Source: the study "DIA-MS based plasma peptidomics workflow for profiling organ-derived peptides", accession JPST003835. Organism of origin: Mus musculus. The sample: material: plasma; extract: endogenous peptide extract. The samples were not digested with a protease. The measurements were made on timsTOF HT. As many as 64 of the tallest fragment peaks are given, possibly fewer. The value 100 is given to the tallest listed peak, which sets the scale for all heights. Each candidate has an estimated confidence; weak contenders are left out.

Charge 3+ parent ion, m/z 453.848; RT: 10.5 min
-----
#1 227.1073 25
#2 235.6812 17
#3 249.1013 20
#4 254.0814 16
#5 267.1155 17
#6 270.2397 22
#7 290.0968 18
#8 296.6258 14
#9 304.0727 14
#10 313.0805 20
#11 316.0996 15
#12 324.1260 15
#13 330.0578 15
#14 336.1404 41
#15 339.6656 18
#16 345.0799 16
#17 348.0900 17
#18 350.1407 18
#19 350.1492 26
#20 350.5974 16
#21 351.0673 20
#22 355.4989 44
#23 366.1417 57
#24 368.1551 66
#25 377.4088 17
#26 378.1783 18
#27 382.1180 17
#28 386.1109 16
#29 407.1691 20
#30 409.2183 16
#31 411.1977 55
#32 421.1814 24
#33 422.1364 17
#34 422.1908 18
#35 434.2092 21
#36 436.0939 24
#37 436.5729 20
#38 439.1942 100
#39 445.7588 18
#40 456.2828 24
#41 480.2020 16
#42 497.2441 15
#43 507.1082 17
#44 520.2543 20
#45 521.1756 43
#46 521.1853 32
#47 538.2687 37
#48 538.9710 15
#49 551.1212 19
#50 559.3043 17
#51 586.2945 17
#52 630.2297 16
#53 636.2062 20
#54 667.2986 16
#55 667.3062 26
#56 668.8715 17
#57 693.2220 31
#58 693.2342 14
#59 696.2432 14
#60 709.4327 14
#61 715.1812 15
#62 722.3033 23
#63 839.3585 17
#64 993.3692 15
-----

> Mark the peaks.
350.1492 (b3-18) | 368.1551 (b3) | 411.1977 (a4) | 421.1814 (b4-18) | 439.1942 (b4) | 520.2543 (b5-18) | 521.1853 (y4) | 538.2687 (b5) | 636.2062 (y5) | 667.3062 (b6) | 693.2342 (y6) | 839.3585 (b8)

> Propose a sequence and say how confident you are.
TEHAVEGDCDFH, probability 99%